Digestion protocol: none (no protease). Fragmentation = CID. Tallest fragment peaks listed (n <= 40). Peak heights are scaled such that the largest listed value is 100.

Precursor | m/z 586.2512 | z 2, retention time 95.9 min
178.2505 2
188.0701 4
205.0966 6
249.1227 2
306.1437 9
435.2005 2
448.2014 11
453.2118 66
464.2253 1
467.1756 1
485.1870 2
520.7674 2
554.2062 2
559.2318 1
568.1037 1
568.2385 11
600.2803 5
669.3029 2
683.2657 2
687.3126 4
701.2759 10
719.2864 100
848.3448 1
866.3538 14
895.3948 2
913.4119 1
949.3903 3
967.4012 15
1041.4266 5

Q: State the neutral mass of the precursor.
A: Neutral mass: 1170.488 Da; formula: (m/z − 1.00728) × 2.

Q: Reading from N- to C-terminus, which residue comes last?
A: That is tryptophan (W).

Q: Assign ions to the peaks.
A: {"y1": 205.0966, "internal FT": 249.1227, "y2": 306.1437, "y3-18": 435.2005, "y3": 453.2118, "b4-18": 467.1756, "b4": 485.1870, "b5-18": 554.2062, "y4": 600.2803, "y5-18": 669.3029, "y5": 687.3126, "b6-18": 701.2759, "b6": 719.2864, "b7-18": 848.3448, "b7": 866.3538, "y7-18": 895.3948, "y7": 913.4119, "b8-18": 949.3903, "b8": 967.4012}

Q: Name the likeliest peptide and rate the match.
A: EEPESFFTW
Confidence: 0.99

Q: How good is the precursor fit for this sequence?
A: The deviation from the calculated m/z of 586.2508 is +0.8 ppm.

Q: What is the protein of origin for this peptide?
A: Protein SET (SET, Q01105), residues 197 to 205; it is shared, with other genes numbering 1.

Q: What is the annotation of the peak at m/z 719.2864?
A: mz=719.2864; ion=b6; description=the first 6 residues (EEPESF), charge 1+

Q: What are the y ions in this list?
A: y1, y2, y3, y4, y5 and y7.